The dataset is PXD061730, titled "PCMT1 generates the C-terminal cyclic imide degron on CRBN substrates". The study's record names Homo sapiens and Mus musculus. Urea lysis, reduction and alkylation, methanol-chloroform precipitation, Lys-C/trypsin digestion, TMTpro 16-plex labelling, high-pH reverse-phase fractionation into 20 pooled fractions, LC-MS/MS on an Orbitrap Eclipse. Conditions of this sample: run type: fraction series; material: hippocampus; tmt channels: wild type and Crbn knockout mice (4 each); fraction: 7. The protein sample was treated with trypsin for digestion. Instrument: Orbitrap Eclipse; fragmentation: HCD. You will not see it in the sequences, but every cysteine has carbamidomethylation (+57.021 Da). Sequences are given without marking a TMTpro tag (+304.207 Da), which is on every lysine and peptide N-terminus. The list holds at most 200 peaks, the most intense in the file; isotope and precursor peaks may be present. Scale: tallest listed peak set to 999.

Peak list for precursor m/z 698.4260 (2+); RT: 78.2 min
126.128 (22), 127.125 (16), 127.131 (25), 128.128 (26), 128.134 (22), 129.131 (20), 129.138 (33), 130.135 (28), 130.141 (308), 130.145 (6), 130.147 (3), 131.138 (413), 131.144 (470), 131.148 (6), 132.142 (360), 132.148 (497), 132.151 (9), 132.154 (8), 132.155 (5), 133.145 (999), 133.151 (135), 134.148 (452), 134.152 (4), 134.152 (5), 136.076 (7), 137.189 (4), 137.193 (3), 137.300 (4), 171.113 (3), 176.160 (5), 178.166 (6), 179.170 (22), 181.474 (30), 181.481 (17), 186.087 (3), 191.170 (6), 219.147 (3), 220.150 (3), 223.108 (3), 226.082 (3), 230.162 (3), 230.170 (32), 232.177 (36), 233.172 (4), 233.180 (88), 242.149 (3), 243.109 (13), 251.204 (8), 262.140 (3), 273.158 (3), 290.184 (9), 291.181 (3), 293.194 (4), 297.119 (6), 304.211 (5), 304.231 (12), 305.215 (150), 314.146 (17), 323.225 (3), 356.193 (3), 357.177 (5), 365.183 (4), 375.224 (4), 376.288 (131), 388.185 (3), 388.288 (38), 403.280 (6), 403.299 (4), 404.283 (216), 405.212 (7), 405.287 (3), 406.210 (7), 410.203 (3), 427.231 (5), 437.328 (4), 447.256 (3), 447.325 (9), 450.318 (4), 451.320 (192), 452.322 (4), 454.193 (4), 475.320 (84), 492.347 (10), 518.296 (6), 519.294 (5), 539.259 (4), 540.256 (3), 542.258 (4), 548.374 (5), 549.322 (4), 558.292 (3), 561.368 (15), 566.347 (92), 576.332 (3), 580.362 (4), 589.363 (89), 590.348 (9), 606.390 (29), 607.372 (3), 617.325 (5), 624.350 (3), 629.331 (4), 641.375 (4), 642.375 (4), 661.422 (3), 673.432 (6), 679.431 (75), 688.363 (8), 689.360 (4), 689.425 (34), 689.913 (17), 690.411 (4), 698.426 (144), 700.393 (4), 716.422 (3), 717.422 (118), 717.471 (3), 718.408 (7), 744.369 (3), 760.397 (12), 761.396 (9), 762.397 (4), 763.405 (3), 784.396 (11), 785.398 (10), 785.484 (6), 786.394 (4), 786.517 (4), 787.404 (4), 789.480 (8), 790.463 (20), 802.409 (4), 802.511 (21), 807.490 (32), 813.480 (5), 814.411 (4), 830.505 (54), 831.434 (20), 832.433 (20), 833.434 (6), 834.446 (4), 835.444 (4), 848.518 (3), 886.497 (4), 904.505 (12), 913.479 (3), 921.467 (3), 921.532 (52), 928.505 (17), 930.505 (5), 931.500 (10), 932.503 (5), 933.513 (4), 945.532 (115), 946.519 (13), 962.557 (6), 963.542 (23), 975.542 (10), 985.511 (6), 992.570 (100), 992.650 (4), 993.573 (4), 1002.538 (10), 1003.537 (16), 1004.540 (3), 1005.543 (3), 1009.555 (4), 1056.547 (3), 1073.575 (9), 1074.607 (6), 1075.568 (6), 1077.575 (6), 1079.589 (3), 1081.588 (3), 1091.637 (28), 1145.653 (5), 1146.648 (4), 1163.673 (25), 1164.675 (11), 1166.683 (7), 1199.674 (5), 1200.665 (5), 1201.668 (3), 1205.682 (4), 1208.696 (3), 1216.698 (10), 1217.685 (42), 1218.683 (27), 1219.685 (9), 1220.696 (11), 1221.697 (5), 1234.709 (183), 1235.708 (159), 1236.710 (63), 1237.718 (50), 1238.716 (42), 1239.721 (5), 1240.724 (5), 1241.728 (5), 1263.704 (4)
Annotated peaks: y1 = 451.320 | y2 = 566.347 | y3 = 679.431 | y4 = 807.490 | y5 = 921.532 | y6 = 992.570 | b1 = 404.283 | b2 = 475.320 | b3 = 589.363 | b4 = 717.422 | b5 = 830.505 | b6 = 945.532 | y2-NH3 = 549.322 | y3-H2O = 661.422 | y4-H2O = 789.480 | y4-NH3 = 790.463 | y5-NH3 = 904.505 | y6-NH3 = 975.542 | b4-NH3 = 700.393 | b5-NH3 = 813.480 | b6-NH3 = 928.505 | a1 = 376.288 | a2 = 447.325 | a3 = 561.368 | a5 = 802.511 | prec-H2O^2+ = 689.425 | prec-NH3^2+ = 689.913 | prec^2+ = 698.426 | int. AN = 186.087 | int. QL = 242.149 | int. NQ = 243.109 | int. ANQ = 314.146 | int. NQL = 356.193 | int. QLD = 357.177 | int. ANQL = 427.231 | cleaved tag = 305.215 | reporter = 126.128 | reporter = 127.125 | reporter = 127.131 | reporter = 128.128 | reporter = 128.134 | reporter = 129.131 | reporter = 129.138 | reporter = 130.135 | reporter = 130.141 | reporter = 130.145 | reporter = 130.147 | reporter = 131.138 | reporter = 131.144 | reporter = 131.148 | reporter = 132.142 | reporter = 132.148 | reporter = 132.151 | reporter = 132.154 | reporter = 133.145 | reporter = 133.151 | reporter = 134.148 | reporter = 134.152 | reporter = 134.152 | b1 iso1 = 405.287 | y1 iso1 = 452.322 | prec-NH3^2+ iso1 = 690.411 | y6 iso1 = 993.573
Plausible peptides:
  VANQLDK (confidence 0.99)
PTMs: only the fixed ones; Molecular formula: C49[13C]14H108N12[15N]4O18; Explained intensity: 78%; Bond coverage: 6 of 6